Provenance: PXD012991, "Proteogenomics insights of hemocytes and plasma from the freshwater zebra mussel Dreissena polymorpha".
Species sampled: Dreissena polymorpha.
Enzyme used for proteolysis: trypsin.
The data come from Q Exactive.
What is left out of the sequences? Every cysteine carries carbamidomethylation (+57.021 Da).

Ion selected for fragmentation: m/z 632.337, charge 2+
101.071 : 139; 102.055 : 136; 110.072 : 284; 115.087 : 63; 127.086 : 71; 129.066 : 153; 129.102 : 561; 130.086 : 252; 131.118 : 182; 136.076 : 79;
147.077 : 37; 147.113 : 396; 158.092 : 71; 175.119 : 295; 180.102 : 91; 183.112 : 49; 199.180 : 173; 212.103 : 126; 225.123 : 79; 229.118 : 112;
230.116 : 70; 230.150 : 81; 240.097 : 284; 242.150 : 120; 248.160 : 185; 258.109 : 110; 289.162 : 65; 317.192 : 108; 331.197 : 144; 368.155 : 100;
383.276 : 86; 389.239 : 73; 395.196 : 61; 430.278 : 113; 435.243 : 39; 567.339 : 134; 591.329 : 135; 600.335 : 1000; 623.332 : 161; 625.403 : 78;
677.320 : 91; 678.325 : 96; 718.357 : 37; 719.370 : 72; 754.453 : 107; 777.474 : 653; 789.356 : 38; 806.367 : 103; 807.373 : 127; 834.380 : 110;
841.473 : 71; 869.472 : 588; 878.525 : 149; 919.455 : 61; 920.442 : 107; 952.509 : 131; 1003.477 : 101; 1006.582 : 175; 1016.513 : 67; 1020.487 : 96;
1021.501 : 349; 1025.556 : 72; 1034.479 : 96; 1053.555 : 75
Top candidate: LIRLEEDM[Oxidation]TK
Confidence in the match: 99%
Mods: oxidation on M8; Intensity explained: 44%; Bond coverage: 6 of 9; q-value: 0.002; Protein match: Protein disulfide-isomerase (DPMN_032325, A0A9D4M3R1); Observed mass: 1262.659 Da; Order not fixed by the main ion series: L1-R3, L4-E5
Annotated peaks: imm. E = 102.055, y1-H2O = 129.102, y1-NH3 = 130.086, y1 = 147.113, a2 = 199.180, y2-H2O = 230.150, y2 = 248.160, y3-CH4SO = 331.197, b3 = 383.276, y3 = 395.196, b7^2+ = 435.243, parent-CH4SO^2+ = 600.335, parent-H2O^2+ = 623.332, b5 = 625.403, b6 = 754.453, a7 = 841.473, b7 = 869.472, b8-CH4SO = 952.509, b8 = 1016.513, b9-CH4SO = 1053.555